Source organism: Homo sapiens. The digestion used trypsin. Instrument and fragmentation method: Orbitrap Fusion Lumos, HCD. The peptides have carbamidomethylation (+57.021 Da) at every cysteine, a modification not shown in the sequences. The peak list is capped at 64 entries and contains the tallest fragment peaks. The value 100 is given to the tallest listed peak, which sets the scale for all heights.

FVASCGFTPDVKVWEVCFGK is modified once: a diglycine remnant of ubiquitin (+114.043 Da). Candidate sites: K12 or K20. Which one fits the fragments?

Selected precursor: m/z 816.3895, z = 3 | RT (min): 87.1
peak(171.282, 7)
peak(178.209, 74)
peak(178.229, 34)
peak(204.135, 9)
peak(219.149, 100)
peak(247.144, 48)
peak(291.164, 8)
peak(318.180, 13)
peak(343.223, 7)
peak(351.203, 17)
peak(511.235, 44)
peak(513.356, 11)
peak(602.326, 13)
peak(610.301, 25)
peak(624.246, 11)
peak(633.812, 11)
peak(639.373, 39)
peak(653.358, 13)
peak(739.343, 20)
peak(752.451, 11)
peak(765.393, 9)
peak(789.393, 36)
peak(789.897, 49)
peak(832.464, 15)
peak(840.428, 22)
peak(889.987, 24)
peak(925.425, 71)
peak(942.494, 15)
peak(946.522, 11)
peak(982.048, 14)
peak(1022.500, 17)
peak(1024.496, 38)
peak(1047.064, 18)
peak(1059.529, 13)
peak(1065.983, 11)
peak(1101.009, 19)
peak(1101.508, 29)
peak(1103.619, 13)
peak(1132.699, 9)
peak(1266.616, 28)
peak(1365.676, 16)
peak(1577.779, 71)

It is K12, and not K20, that fits y5 at 610.301, y7 at 925.425 and y8 at 1024.496. The site is K12, that is, FVASCGFTPDVK(gg)VWEVCFGK.

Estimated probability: 0.99
Interpreted peaks:
* 204.14 = y2
* 219.15 = a2
* 247.14 = b2
* 318.18 = b3
* 351.20 = y3
* 511.24 = y4
* 610.30 = y5
* 633.81 = y9²⁺
* 653.36 = int(PDVK(gg)V)
* 739.34 = y6
* 789.39 = y12²⁺
* 789.90 = y12²⁺ iso1
* 925.43 = y7
* 1024.50 = y8
* 1101.01 = y18²⁺
* 1101.51 = y18²⁺ iso1
* 1266.62 = y9
* 1577.78 = y12